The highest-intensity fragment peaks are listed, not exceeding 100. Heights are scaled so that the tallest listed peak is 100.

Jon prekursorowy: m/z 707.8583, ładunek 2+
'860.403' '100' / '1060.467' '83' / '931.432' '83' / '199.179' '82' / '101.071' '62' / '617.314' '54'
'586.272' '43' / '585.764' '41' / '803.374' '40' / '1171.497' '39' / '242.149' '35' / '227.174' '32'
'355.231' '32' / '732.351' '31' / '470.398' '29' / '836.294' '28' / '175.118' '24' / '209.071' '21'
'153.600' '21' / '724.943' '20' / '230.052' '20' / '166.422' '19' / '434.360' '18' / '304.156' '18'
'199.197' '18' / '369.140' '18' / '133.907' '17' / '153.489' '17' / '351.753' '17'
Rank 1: LLQEAGADEELAR
Assignment confidence: confident, 99%
Molecular formula: C59H99N17O23
Calculated monoisotopic mass: 1413.7100 Da
Bonds covered: 8 of 12
Protein: Conserved exported protein (NITMOv2_1358, A0A0K2G9Y7)
Protein positions: 135-147
Stretches of unproven order: E9-A12
Peak assignments: 101.071 is immonium Q, 175.118 is y1, 199.179 is a2, 227.174 is b2, 242.149 is internal LQ, 355.231 is b3, 585.764 is y11-18^2+, 586.272 is y11-17^2+, 617.314 is y5, 732.351 is y6, 803.374 is y7, 860.403 is y8, 931.432 is y9, 1060.467 is y10, 1171.497 is y11-17

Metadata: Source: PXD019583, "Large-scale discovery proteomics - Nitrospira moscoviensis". The biological material was derived from Nitrospira moscoviensis. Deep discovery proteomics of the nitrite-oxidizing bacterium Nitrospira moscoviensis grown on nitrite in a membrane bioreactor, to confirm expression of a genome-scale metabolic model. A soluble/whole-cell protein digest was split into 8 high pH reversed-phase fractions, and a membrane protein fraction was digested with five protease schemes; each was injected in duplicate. Sample conditions: run type: fraction series; strain: M-1; genome: NZ_CP011801.1; material: cells; medium: NOB mineral salts medium with nitrite; setting: membrane bioreactor, steady state; extract: soluble protein fraction, high pH reversed-phase fractionated; fraction: high pH fraction 1. Enzyme used for proteolysis: trypsin. Data were collected on Q Exactive.